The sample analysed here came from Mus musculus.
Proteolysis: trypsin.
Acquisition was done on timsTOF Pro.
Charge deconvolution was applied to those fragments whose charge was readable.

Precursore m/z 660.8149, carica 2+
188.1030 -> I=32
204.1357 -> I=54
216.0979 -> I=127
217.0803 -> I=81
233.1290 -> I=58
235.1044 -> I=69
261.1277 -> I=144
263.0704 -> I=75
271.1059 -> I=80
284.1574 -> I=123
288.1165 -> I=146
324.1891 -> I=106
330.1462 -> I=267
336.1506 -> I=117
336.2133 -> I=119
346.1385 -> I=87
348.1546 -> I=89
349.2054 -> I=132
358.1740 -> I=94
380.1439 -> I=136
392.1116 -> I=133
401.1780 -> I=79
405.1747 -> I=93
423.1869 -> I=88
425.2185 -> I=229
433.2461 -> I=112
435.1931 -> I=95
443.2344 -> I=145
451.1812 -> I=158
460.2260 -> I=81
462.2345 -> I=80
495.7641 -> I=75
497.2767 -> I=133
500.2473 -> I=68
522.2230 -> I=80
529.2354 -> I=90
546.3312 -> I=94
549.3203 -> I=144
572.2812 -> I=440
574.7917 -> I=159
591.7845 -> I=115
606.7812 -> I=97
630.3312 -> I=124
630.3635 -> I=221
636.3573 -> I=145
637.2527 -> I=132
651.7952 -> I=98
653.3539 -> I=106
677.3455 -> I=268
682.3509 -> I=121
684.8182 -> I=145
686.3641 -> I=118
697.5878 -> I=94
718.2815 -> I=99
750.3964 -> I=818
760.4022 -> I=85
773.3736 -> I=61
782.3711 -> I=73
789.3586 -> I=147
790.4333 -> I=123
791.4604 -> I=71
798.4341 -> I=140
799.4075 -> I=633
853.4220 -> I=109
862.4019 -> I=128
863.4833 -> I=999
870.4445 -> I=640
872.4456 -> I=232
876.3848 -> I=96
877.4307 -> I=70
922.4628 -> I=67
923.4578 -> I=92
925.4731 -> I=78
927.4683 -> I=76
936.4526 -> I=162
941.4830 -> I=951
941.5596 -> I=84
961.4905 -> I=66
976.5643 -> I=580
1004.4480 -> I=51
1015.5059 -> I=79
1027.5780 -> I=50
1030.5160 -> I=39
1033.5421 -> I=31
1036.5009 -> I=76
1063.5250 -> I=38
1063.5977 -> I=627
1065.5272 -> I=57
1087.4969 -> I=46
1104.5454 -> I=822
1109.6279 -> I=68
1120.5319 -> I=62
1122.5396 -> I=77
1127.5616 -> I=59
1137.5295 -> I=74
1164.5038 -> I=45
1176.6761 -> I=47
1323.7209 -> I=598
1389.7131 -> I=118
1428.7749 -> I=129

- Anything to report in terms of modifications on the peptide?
  No, none to report.

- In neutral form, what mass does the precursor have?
  Using (m/z − 1.00728) × 2, the mass is 1319.615 Da.

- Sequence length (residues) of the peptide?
  11 amino acid residues.

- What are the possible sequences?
  SEYAANIFYSR
Assignment confidence: confident
Close rivals: n/a

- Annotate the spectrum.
  b2 217.0803 | b3 380.1439 | a4 423.1869 | b4 451.1812 | y8-H2O^2 462.2345 | b5 522.2230 | y4 572.2812 | y6 799.4075 | y7-NH3 853.4220 | y7 870.4445 | y8 941.4830 | y9 1104.5454

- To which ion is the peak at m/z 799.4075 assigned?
  m/z 799.4075 is identified as y6, representing the last 6 residues (NIFYSR), charge 1+.

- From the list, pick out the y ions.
  y4, y6, y7, y8 and y9.

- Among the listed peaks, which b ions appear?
  b2, b3, b4 and b5.